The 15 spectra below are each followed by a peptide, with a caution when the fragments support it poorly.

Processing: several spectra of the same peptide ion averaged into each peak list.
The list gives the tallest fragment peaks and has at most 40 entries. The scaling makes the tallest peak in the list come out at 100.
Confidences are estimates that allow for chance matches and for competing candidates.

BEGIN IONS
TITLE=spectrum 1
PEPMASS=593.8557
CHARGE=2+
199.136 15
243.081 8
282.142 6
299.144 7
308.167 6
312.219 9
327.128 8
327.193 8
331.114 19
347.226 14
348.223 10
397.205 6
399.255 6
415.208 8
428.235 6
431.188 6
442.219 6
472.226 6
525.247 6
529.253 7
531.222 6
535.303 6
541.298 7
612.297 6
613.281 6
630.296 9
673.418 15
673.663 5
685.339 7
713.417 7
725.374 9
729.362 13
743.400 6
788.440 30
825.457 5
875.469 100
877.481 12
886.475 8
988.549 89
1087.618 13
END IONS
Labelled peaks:
347.226  y3
673.418  y7
788.440  y8
875.469  y9
988.549  y10
1087.618  y11
312.219  b3
399.255  b4
535.303  y11-H2O++
327.193  internal GAVV
331.114  internal SDGA
415.208  internal VLSD
Likeliest peptide: VVLSDGAVVTVK 99%
Modifications: none
Elemental formula: C53H95N13O17
Calculated mass: 1185.6969 Da
Explained intensity: 60%
Order taken from the database: G6-V9, T10-K12

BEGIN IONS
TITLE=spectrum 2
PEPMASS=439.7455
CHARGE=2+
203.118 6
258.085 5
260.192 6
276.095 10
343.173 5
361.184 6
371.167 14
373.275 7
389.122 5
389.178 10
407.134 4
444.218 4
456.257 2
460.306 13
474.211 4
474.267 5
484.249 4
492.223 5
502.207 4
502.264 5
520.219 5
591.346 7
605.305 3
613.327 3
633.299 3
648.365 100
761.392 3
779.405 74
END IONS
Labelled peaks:
260.192  y2
373.275  y3
460.306  y4
591.346  y5
648.365  y6
779.405  y7
761.392  y7-H2O
203.118  a2
258.085  internal GMS-H2O
276.095  internal GMS
389.178  internal GMSL
407.134  internal MGMS
Likeliest peptide: VMGMSLLK 99%
Modifications: none
Elemental formula: C38H71N9O10S2
Calculated mass: 877.4765 Da
Explained intensity: 76%
Order taken from the database: L7-K8

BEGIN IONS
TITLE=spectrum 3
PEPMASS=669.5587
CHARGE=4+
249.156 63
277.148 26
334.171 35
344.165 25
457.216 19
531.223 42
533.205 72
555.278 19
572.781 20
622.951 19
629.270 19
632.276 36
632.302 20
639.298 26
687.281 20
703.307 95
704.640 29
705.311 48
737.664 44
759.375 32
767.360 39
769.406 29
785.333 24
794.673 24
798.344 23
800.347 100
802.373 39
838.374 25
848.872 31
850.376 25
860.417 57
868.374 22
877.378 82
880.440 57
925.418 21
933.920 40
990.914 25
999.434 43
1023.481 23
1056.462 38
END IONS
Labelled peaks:
531.223  y5
632.276  y6
703.307  y7
802.373  y8
798.344  y14++
848.872  y15++
877.378  y16++
933.920  y17++
622.951  y17+++
999.434  y18++
1056.462  y19++
704.640  y19+++
737.664  y20+++
800.347  y22+++
277.148  b2
334.171  b3
785.333  y8-NH3
868.374  y16-H2O++
925.418  y17-NH3++
990.914  y18-NH3++
249.156  a2
Likeliest peptide: YLGMVNMIGTHFEENHVATGFGNH 99%
Modifications: none
Elemental formula: C118H171N33O35S2
Calculated mass: 2674.2057 Da
Explained intensity: 59%
Order taken from the database: Y1-L2, H11-H16, G20-H24

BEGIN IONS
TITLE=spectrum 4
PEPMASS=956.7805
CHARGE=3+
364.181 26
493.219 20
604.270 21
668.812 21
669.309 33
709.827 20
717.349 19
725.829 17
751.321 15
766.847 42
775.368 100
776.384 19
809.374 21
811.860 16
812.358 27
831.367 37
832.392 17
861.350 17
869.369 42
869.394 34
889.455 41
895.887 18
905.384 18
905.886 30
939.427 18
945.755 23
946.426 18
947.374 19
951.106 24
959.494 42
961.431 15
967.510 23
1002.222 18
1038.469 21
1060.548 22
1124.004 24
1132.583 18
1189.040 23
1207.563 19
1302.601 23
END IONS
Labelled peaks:
775.368  y7
959.494  y9
1060.548  y10
709.827  y14++
766.847  y15++
831.367  y16++
1124.004  y21++
1302.601  y24++
364.181  b3
493.219  b4
1207.563  b10
668.812  b11++
725.829  b12++
811.860  b14++
869.369  b15++
604.270  b5-H2O
895.887  b16-H2O++
946.426  b17-H2O++
1038.469  b19-H2O++
1189.040  b22-H2O++
951.106  prec-NH3+++
669.309  b11++ isotope
776.384  y7 isotope
812.358  b14++ isotope
Likeliest peptide: TYVEEQKDTIENN[Deamidated]GDATAISLTDDPK 85%; another sequence or form 15%
Modifications: deamidation on N13
Elemental formula: C120H190N30O51
Calculated mass: 2867.3196 Da
Explained intensity: 66%
Order taken from the database: T1-Y2, Q6-I10, N13-G14, A18-I19, S20-K26

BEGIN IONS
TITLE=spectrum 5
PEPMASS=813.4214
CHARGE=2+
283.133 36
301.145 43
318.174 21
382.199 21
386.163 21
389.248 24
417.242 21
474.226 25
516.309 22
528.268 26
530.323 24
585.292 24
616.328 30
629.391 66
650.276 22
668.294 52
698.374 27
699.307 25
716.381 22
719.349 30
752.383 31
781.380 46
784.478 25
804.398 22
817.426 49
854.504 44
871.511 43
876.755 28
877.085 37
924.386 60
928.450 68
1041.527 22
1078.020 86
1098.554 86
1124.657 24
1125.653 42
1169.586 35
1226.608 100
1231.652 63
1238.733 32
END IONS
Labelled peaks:
668.294  y5
781.380  y6
928.450  y7
1041.527  y8
1098.554  y9
1169.586  y10
1226.608  y11
301.145  b3
528.268  b6
585.292  b7
698.374  b8
283.133  b3-H2O
382.199  b4-H2O
804.398  prec-H2O++
318.174  internal GLF
Likeliest peptide: VNSVGAGLFLNEMFK 99%
Modifications: none
Elemental formula: C74H116N18O21S
Calculated mass: 1624.8283 Da
Explained intensity: 41%
Order taken from the database: V1-S3, N11-K15

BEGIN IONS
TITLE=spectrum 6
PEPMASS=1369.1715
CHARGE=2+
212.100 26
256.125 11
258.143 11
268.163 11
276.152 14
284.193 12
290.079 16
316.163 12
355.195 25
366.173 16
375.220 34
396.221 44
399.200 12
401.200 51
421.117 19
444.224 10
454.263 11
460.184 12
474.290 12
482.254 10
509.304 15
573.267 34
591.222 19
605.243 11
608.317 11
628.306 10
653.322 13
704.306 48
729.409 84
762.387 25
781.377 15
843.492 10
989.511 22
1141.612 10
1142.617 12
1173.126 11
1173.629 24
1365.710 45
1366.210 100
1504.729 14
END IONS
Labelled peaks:
762.387  y7
989.511  y10
1504.729  y15
284.193  b3
444.224  b4
573.267  b5
704.306  b6
Likeliest peptide: VAIC[Carbamidomethyl]EMPFATIASDELGGLGGTC[Carbamidomethyl]VLR 90%
Modifications: carbamidomethylation on C4 and carbamidomethylation on C23
Elemental formula: C117H193N31O38S3
Calculated mass: 2736.3285 Da
Explained intensity: 18%
Order taken from the database: V1-I3, P7-I11, A12-L16, G17-L19, G20-R26

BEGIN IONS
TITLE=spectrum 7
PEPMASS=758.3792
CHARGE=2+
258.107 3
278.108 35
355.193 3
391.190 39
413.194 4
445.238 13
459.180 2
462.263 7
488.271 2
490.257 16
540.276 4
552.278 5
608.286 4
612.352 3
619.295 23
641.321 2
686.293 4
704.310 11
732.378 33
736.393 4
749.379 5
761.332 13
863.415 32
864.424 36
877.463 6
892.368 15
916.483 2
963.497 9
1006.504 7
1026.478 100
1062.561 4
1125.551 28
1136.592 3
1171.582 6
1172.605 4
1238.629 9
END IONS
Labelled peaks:
619.295  y5
732.378  y6
863.415  y7
1125.551  y9
1238.629  y10
278.108  b2
391.190  b3
490.257  b4
1026.478  b8
462.263  a4
Likeliest peptide: YNLVYMIEESVR 99%
Modifications: none
Elemental formula: C68H106N16O21S
Calculated mass: 1514.7439 Da
Explained intensity: 65%
Order taken from the database: Y1-N2, E9-R12

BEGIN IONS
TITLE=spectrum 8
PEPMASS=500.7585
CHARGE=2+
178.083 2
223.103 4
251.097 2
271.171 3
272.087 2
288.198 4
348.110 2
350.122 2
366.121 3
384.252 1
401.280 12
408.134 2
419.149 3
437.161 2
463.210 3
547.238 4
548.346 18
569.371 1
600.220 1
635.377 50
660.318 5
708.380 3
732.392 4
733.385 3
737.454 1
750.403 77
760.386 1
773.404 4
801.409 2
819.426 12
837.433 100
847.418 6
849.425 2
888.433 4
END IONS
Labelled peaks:
288.198  y2
401.280  y3
548.346  y4
635.377  y5
750.403  y6
837.433  y7
251.097  b2
366.121  b3
600.220  b5
271.171  y2-NH3
384.252  y3-NH3
732.392  y6-H2O
819.426  y7-H2O
348.110  b3-H2O
223.103  a2
437.161  internal SDSF
463.210  internal DSFI
733.385  y6-H2O isotope
Likeliest peptide: YSDSFILR 99%
Modifications: none
Elemental formula: C46H69N11O14
Calculated mass: 999.5025 Da
Explained intensity: 87%
Taxon: Zea mays
Order taken from the database: L7-R8

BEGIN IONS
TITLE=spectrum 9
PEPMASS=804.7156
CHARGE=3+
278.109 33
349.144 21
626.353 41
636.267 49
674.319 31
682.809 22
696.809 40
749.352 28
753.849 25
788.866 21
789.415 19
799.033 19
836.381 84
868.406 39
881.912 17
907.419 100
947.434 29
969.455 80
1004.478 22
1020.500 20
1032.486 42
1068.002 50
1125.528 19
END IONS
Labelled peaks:
636.267  y5
749.352  y6
836.381  y7
907.419  y8
1020.500  y9
881.912  y15++
947.434  y16++
1032.486  y18++
1068.002  y19++
278.109  b2
349.144  b3
696.809  b12++
788.866  b14++
799.033  prec-NH3+++
Likeliest peptide: YNAGLMFTHEDLIASLNM[Oxidation]NNK 90%
Modifications: oxidation on M18
Elemental formula: C104H162N28O34S2
Calculated mass: 2411.1250 Da
Explained intensity: 65%
Order taken from the database: Y1-N2, G4-L5, F7-L12, N17-K21

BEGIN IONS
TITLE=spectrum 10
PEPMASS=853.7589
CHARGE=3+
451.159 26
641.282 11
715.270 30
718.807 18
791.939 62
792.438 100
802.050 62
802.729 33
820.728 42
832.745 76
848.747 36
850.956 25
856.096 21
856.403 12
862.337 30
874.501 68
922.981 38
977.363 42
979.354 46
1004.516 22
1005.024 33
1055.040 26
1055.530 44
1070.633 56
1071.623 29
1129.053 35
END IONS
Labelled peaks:
874.501  y8
1070.633  y10
791.939  y15++
922.981  y17++
1004.516  y18++
1055.040  y19++
820.728  y22+++
451.159  b4
715.270  b6
862.337  b7
977.363  b8
792.438  y15++ isotope
1005.024  y18++ isotope
1055.530  y19++ isotope
1071.623  y10 isotope
Likeliest peptide: VGM[Oxidation]M[Oxidation]TYFDPETGKPVPVTVVGFR 90%
Modifications: oxidation on M3 and oxidation on M4
Elemental formula: C116H179N27O34S2
Calculated mass: 2558.2549 Da
Explained intensity: 63%
Order taken from the database: G2-M4, P9-K13, P14-V15, P16-R23

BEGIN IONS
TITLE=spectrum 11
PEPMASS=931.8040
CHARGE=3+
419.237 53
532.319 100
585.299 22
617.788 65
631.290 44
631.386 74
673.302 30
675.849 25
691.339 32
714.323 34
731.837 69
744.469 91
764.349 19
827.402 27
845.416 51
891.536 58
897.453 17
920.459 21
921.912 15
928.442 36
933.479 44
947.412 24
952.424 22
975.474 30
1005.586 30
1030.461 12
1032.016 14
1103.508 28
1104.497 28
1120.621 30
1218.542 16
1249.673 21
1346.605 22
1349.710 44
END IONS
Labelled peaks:
419.237  y3
532.319  y4
631.386  y5
744.469  y6
891.536  y7
1005.586  y8
1349.710  y11
631.290  b6
845.416  b8
1103.508  b10
714.323  b7-H2O
827.402  b8-H2O
1104.497  b10 isotope
Likeliest peptide: VLSDDTTLEENQVTENNFLVIMLR 90%
Modifications: none
Elemental formula: C120H197N31O43S
Calculated mass: 2792.3902 Da
Explained intensity: 53%
Order taken from the database: V1-T6, T7-L8, N11-V13, T14-N16, M22-R24

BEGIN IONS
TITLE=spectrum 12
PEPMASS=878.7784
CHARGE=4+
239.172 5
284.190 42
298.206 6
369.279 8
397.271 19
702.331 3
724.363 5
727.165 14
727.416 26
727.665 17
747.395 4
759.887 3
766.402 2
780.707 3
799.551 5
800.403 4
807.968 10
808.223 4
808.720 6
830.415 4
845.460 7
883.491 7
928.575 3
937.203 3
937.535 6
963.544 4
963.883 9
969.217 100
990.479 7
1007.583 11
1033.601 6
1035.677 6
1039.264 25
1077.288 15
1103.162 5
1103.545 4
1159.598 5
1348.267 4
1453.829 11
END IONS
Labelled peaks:
799.551  y7
1035.677  y9
1348.267  y24++
969.217  y26+++
1039.264  y28+++
807.968  y29++++
284.190  b3
397.271  b4
369.279  a4
298.206  internal ALL
808.223  y29++++ isotope
Likeliest peptide: VALLPIPLGTADFLVHHIHAFTIHVTVLILLK 60%; another sequence or form 40%

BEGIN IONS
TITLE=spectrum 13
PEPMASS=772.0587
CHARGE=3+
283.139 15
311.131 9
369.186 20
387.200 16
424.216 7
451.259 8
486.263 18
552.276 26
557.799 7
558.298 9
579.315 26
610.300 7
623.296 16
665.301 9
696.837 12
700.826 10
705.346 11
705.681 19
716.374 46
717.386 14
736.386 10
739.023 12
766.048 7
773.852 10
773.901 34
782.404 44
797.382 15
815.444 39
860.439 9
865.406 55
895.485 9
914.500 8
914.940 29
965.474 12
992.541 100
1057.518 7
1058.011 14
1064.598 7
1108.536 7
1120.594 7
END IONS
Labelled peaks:
451.259  y3
579.315  y4
716.374  y5
815.444  y6
914.500  y7
557.799  y9++
696.837  y11++
865.406  y14++
914.940  y15++
1057.518  y17++
705.346  y17+++
739.023  y18+++
387.200  b3
486.263  b4
665.301  b11++
700.826  b12++
369.186  b3-H2O
766.048  prec-H2O+++
705.681  y17+++ isotope
717.386  y5 isotope
1058.011  y17++ isotope
Likeliest peptide: VTWVVHAEYDEAVVHQLYR 99%
Modifications: none
Elemental formula: C107H156N28O30
Calculated mass: 2313.1542 Da
Explained intensity: 52%
Order taken from the database: H6-E8, Y9-D10, L17-R19

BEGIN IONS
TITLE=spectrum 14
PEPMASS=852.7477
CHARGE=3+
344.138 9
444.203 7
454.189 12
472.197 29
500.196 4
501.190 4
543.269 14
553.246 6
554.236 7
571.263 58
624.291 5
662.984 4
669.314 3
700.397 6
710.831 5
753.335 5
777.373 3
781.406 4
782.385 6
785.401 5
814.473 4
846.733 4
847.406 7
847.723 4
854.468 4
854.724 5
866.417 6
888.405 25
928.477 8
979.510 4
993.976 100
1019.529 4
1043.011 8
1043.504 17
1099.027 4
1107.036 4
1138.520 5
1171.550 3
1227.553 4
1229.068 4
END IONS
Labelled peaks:
624.291  y6
753.335  y7
866.417  y8
979.510  y9
782.385  y14++
888.405  y16++
1043.011  y19++
1107.036  y20++
1171.550  y21++
1229.068  y22++
344.138  b3
472.197  b4
571.263  b5
781.406  b7
454.189  b4-H2O
553.246  b5-H2O
554.236  b5-NH3
444.203  a4
543.269  a5
846.733  prec-H2O+++
1043.504  y19++ isotope
Likeliest peptide: VDEQVPLPDSHLSC[Carbamidomethyl]ILEFDGASK 99%
Modifications: carbamidomethylation on C14
Elemental formula: C111H174N28O39S
Calculated mass: 2555.2214 Da
Explained intensity: 56%
Order taken from the database: P6-L7, P8-D9, S10-C14, F18-K23

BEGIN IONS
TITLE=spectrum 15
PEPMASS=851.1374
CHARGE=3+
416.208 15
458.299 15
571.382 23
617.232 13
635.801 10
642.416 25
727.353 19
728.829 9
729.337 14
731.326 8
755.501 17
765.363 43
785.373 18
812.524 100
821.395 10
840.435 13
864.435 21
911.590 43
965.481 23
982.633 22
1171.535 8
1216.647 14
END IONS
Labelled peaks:
458.299  y4
571.382  y5
642.416  y6
755.501  y7
812.524  y8
911.590  y9
982.633  y10
416.208  b4
727.353  b7
840.435  b8
1171.535  b11
Likeliest peptide: VTNTPDVLTDDVADLAVGLAIAVLR 90%
Modifications: none
Elemental formula: C112H191N29O38
Calculated mass: 2550.3905 Da
Explained intensity: 62%
Order taken from the database: V1-T4, P5-V7, T9-D11, V12-L15, A22-R25

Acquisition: In terms of species, the sample is from Zea mays. Method used for fragmentation: CID.